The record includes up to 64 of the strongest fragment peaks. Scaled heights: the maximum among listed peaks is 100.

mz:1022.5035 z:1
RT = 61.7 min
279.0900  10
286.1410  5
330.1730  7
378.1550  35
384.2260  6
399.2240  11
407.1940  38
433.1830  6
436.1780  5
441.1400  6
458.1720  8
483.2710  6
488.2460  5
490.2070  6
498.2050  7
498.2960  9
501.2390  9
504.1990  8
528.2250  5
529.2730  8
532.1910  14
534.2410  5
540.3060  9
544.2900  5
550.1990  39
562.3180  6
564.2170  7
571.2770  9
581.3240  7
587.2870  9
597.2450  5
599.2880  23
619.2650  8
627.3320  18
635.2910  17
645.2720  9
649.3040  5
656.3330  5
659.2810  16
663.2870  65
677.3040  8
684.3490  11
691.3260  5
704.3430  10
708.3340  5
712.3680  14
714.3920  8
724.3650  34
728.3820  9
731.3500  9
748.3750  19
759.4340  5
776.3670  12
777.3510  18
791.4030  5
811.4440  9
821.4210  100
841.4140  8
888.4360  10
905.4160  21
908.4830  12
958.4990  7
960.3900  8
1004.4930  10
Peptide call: M(ox)MVGDLLEV
Match probability: 0.55
Other candidates: MM(ox)VGDLLEV (0.45)
Too few site-determining ions to place the modification firmly.
Protein: Lysine-specific demethylase 5A (KDM5A, P29375)
Residues: 1449-1457
Species: Homo sapiens
Measured neutral mass: 1021.496 Da
Interpreted peaks for the leading candidate: 279.0900 b2, 378.1550 b3, 550.1990 b5, 663.2870 b6, 776.3670 b7, 905.4160 b8, 627.3320 y6-18, 532.1910 b5-18, 599.2880 b6-64, 645.2720 b6-18, 712.3680 b7-64, 841.4140 b8-64, 635.2910 a6, 748.3750 a7, 958.4990 parent-64, 1004.4930 parent-18, 286.1410 int GDL, 399.2240 int GDLL

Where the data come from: Taxon: Homo sapiens. Undigested sample; no protease applied. Which instrument? timsTOF SCP.